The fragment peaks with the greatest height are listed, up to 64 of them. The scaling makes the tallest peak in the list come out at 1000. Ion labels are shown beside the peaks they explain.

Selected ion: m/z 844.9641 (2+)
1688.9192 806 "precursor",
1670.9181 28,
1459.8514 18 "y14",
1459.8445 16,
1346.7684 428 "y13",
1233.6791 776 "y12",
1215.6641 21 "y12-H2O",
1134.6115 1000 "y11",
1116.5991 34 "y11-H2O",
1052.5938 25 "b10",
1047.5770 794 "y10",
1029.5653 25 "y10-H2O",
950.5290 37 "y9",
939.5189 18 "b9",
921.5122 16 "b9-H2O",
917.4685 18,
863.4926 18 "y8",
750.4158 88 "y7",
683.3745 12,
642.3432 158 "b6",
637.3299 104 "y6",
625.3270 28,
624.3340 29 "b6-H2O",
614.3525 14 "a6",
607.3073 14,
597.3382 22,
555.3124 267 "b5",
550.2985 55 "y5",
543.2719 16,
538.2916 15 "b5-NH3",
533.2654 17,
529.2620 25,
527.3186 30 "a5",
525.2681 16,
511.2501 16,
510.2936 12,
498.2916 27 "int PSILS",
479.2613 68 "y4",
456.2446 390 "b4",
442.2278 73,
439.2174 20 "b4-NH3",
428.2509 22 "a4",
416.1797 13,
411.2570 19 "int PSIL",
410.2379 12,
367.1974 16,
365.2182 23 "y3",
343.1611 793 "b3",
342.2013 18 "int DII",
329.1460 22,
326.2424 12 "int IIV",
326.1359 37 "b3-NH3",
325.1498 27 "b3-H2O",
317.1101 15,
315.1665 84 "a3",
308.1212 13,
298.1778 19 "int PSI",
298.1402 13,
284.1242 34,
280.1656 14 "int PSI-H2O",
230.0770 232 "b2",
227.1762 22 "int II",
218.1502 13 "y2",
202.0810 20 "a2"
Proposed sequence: NDIIVSPSILSANFAK
Posterior probability: 0.99
Other contenders: none found
Molecular formula: C76H125N19O24
Theoretical neutral mass: 1687.9145 Da
Mass error: -0.5 ppm
Explained intensity: 94%
Precursor neutral mass: 1687.914 Da
Order not shown by the fragments: N1-D2, A15-K16

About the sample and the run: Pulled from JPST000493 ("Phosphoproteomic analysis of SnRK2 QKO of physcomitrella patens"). Sample details: organism: Physcomitrella patens. The protease here was trypsin. Acquisition instrument: TripleTOF 5600.